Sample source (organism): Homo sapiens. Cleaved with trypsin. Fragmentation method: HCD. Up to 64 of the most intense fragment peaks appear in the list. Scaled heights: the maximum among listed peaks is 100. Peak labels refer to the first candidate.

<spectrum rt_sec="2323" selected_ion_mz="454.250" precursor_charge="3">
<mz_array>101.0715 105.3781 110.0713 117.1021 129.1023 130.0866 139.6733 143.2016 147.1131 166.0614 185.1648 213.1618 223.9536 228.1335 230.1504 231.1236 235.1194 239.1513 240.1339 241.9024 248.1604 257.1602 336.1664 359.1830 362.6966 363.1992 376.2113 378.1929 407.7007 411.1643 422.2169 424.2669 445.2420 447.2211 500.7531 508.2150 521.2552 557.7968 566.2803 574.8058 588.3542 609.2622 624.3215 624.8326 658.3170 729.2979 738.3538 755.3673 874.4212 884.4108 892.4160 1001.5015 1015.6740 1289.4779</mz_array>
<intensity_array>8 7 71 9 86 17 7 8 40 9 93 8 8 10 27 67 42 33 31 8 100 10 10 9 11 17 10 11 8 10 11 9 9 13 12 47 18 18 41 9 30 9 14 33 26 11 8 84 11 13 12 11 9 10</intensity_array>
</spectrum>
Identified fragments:
147.1131	y1 +K
248.1604	y2 +T
521.2552	y5 +TGD
658.3170	y6 +H
755.3673	y7 +P
378.1929	y7^2
892.4160	y8 +H
624.3215	y11^2 +VQK
213.1618	b2 +IV
129.1023	y1-H2O
130.0866	y1-NH3
230.1504	y2-H2O
738.3538	y7-NH3
874.4212	y8-H2O
566.2803	y10-NH3^2
588.3542	b5-H2O
185.1648	a2
228.1335	VQ internal
235.1194	HP internal
257.1602	QK internal
336.1664	PHT internal
411.1643	HTGD internal
508.2150	PHTGD internal
609.2622	PHTGDT internal
101.0715	Q immonium
110.0713	H immonium
Sequence: IVQKHPHTGDTK
P(correct): 99%
Modifications: none | Molecular formula: C59H97N19O18 | Share of listed intensity explained: 67% | Protein: Death-associated protein 1 (DAP, P51397) | Location: 26-37 | Order not fixed by the main ion series: Q3-K4, T8-D10